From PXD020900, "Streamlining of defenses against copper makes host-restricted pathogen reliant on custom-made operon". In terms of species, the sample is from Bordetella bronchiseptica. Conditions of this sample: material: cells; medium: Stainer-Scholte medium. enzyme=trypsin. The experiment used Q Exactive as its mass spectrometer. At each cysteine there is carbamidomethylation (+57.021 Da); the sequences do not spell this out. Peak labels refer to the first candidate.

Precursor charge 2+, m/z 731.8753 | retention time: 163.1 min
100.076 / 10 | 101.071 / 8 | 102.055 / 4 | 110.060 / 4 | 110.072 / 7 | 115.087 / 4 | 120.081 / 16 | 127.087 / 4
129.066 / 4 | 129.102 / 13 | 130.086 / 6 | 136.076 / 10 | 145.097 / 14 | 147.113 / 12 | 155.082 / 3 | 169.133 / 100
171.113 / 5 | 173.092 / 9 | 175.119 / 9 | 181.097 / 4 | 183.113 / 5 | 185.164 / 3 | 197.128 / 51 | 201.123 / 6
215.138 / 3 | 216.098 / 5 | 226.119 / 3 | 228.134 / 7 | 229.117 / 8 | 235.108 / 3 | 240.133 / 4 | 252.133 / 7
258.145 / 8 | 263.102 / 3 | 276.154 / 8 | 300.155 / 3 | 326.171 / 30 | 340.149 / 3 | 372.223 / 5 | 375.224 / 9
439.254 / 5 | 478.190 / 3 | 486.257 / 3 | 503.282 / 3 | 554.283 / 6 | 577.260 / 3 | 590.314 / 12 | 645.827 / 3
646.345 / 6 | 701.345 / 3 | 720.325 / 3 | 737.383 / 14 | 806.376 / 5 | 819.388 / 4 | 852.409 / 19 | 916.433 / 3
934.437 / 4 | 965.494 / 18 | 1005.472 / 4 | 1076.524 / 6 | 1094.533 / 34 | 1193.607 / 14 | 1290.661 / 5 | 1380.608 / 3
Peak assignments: y1 +K = 147.11, y2 +E = 276.15, y3 +V = 375.22, y4 +Q = 503.28, y5 +S = 590.31, y6 +F = 737.38, y7 +D = 852.41, y8 +L = 965.49, y9 +E = 1094.53, y10 +V = 1193.61, y11 +P = 1290.66, y11(2+) = 645.83, b2 +AT = 173.09, y1-H2O = 129.10, y1-NH3 = 130.09, y2-H2O = 258.15, y4-NH3 = 486.26, y9-H2O = 1076.52, b2-H2O = 155.08, b3-H2O = 252.13, a2 = 145.10, int PVE = 326.17, int PVEL = 439.25, int DFSQ = 478.19, int PVELD = 554.28, immonium Q = 101.07, immonium E = 102.06, immonium F = 120.08
Interpretation: ATPVELDFSQVEK
Confidence in the match: very strong
Mods: none
Formula: C65H103N15O23
Precursor error: +0.6 ppm
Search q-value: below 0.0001
Source protein: Transcription termination/antitermination protein NusG (nusG, A0ABR4RGF2)
Protein positions: 164-176
Species: Bordetella bronchiseptica
Order not fixed by the main ion series: A1-T2